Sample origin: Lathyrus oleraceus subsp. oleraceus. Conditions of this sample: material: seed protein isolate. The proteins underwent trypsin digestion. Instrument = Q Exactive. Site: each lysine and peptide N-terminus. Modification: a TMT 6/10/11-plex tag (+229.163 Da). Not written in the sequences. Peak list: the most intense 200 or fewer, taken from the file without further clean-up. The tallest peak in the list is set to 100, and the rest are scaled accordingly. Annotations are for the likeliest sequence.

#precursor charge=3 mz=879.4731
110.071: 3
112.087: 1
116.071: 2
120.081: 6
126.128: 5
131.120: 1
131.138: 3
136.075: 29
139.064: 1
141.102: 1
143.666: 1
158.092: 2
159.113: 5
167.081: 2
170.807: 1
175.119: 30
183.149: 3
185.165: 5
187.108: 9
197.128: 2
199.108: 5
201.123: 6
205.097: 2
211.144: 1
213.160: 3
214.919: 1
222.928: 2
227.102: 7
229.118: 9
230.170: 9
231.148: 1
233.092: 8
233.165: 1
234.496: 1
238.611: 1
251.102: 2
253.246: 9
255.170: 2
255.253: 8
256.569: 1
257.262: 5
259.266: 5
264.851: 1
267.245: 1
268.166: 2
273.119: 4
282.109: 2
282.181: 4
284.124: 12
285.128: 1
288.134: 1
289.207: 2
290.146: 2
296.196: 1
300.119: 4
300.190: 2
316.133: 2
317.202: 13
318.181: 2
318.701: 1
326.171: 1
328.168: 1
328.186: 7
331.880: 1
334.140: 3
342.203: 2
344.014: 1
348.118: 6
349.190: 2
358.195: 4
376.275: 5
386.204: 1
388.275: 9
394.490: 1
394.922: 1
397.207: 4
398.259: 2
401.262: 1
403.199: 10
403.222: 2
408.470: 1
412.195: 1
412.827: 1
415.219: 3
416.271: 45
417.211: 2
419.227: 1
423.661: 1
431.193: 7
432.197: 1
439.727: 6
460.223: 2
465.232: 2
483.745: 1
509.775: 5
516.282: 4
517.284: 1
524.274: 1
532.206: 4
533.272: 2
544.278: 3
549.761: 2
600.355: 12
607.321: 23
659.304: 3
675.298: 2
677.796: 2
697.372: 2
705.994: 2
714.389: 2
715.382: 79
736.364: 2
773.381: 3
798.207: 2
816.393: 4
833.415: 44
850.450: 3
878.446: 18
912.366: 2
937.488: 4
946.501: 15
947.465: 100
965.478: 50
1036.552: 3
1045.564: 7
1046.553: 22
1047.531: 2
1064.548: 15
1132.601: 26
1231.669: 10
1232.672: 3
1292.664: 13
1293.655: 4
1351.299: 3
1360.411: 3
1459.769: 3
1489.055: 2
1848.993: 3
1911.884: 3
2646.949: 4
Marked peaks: 112.087 [immonium R-NH3] | 120.081 [immonium F] | 126.128 [tag reporter] | 131.138 [tag reporter] | 136.075 [immonium Y] | 158.092 [y1-NH3+] | 159.113 [internal-SV-CO] | 175.119 [y1+] | 183.149 [internal-LP-CO] | 185.165 [internal-VL-CO] | 187.108 [internal-SV] | 197.128 [internal-VP] | 199.108 [internal-PE-CO] | 201.123 [internal-LD-CO] | 205.097 [internal-GF] | 211.144 [internal-LP] | 213.160 [internal-VL] | 227.102 [internal-PE] | 229.118 [internal-LD] | 230.170 [whole tag] | 233.092 [internal-YS-H2O] | 251.102 [internal-YS] | 273.119 [y2-NH3+] | 282.109 [internal-PSD-H2O] | 282.181 [internal-SVL-H2O] | 284.124 [internal-PEG] | 285.128 [internal-PEG isotope] | 289.207 [a1+] | 290.146 [y2+] | 300.119 [internal-PSD] | 300.190 [internal-SVL] | 317.202 [b1+] | 318.181 [internal-GFL] | 328.186 [internal-VLD] | 334.140 [internal-EGF] | 342.203 [internal-LDL] | 386.204 [y3-NH3+] | 388.275 [a2+] | 397.207 [internal-LPEG] | 398.259 [b2-H2O+] | 415.219 [internal-SVLD] | 416.271 [b2+] | 417.211 [y7++] | 431.193 [internal-PEGF] | 432.197 [internal-PEGF isotope] | 533.272 [y4-NH3+] | 544.278 [internal-PEGFL] | 600.355 [b4+] | 607.321 [y5+] | 659.304 [internal-PEGFLD] | 697.372 [b5-H2O+] | 715.382 [b5+] | 736.364 [y6+] | 816.393 [y7-NH3+] | 833.415 [y7+] | 937.488 [a7+] | 946.501 [y8+] | 947.465 [b7-H2O+] | 965.478 [b7+] | 1036.552 [a8+] | 1045.564 [y9+] | 1064.548 [b8+] | 1132.601 [y10+] | 1231.669 [y11+] | 1232.672 [y11+ isotope] | 1292.664 [b10+] | 1459.769 [y13+]
Top candidate: SVPSDYSVLDLVSVLPEGFLDR
Posterior probability: 99%
Alternative assignments: none in contention
Modifications: only the fixed ones | Formula: C117[13C]4H191N26[15N]O38 | Theoretical neutral mass: 2635.3948 Da | Mass error: +1.0 ppm | Bond coverage: 17 of 21 | From protein: Glycosyltransferase (KIW84_020489, A0A9D4Y574) | Position in protein: 351-372 | Taxon: Pisum sativum | Stretches of unproven order: P3-S4, Y6-S7, G18-L20